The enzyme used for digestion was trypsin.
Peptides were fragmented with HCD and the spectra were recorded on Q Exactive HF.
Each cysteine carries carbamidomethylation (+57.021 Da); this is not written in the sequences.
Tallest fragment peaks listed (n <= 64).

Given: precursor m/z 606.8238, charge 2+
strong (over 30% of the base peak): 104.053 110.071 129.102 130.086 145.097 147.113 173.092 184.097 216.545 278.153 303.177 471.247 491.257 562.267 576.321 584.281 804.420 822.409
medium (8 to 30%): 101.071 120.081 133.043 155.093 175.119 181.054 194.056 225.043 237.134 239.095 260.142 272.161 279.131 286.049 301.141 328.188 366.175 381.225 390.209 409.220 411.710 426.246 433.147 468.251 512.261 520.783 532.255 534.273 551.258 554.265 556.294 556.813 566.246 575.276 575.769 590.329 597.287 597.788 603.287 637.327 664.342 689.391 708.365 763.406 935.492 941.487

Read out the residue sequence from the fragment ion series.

At charge 2+, a precursor m/z of 606.8238 gives a neutral mass of 1211.633 Da.

Beginning at water plus a proton (19.018), read the y ions from the C-terminus:
y1 147.113: +128.095 = K
y2 278.153: +131.040 = M
y ion 576.321: +298.168 = a gap, left open
y ion 804.420: +228.099 = tentatively D + L/I, or E + V, or M + P, or N + N, order unknown
y ion 941.487: +137.067 = H
From the final y ion to the full peptide (MH+): 271.15 = a gap, left open

b ions: N-terminus first, starting mass one proton (1.007):
b2 173.092: +172.085 = tentatively A + T, order unknown
b3 272.161: +99.069 = V
b4 409.220: +137.059 = H
b ion 637.327: +228.107 = tentatively D + L/I, or E + V, or M + P, order unknown
b ion 708.365: +71.038 = A
b ion 822.409: +114.044 = N
b ion 935.492: +113.083 = L/I
Step from the last b ion to MH+ less water: 259.14 = tentatively K + M, order unknown

These steps get as far as <172.085>VH<228.107>ANLMK, leaving the gaps open. Read L as L or I.

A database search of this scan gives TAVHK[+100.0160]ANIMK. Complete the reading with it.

TA weighs 172.085, for the gap of 172.085.
K[+100.0160] weighs 228.111, for the gap of 228.107.
The peptide's calculated mass is 1211.633 Da.

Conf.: very likely, 90%
Peaks accounted for: 104.05 (immonium M), 110.07 (immonium H), 129.10 (y1-H2O), 130.09 (y1-NH3), 145.10 (a2), 147.11 (y1), 173.09 (b2), 237.13 (internal VH), 260.14 (y2-H2O), 272.16 (b3), 278.15 (y2), 366.18 (internal HK[+100.0160]), 381.23 (a4), 409.22 (b4), 411.71 (b7++), 468.25 (b8++), 471.25 (y7++), 512.26 (y8-NH3++), 520.78 (y8++), 551.26 (internal HK[+100.0160]AN), 556.29 (y9++), 576.32 (y5), 637.33 (b5), 708.37 (b6), 804.42 (y6), 822.41 (b7), 935.49 (b8), 941.49 (y7)